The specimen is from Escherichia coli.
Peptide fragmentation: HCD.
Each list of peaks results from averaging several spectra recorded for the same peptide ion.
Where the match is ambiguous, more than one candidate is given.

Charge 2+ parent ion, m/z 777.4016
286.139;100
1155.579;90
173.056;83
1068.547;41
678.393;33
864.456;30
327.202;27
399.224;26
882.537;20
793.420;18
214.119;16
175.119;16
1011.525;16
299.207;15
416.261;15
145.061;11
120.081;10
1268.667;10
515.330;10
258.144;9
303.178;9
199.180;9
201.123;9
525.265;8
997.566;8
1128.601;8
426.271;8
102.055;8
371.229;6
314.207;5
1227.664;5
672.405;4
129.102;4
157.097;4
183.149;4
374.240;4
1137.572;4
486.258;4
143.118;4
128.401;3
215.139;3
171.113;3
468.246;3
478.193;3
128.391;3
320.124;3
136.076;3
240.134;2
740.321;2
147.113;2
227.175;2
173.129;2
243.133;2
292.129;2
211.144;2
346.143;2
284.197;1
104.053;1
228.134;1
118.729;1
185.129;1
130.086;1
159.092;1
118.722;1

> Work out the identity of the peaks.
286.14 b2; 1155.58 y10; 173.06 b1; 1068.55 y9; 678.39 y5; 864.46 y7; 399.22 b3; 793.42 y6; 175.12 y1; 1011.53 y8; 416.26 y3; 145.06 a1; 120.08 Imm-F; 1268.67 y11; 515.33 y4; 258.14 a2; 303.18 y2; 199.18 LI-CO internal; 201.12 IS internal; 525.27 b5-H2O; 102.06 Imm-E; 371.23 a3; 314.21 LIS internal; 1137.57 y10-H2O; 486.26 b4; 468.25 b4-H2O; 136.08 Imm-Y; 227.18 LI internal; 173.13 IS-CO internal; 292.13 SGF internal

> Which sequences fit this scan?
1. [+43.0058]-ELISGFADYVLQR (prob. 0.99)

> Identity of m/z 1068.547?
m/z 1068.547 = y9; the last 9 residues (GFADYVLQR), charge 1+.

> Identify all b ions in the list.
b1, b2, b3 and b4.

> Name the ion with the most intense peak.
m/z 286.139 is identified as b2, representing the first 2 residues (EL), charge 1+.

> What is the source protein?
Ribosomal protein uL16 3-hydroxylase (roxA, P27431), residues 209 to 221.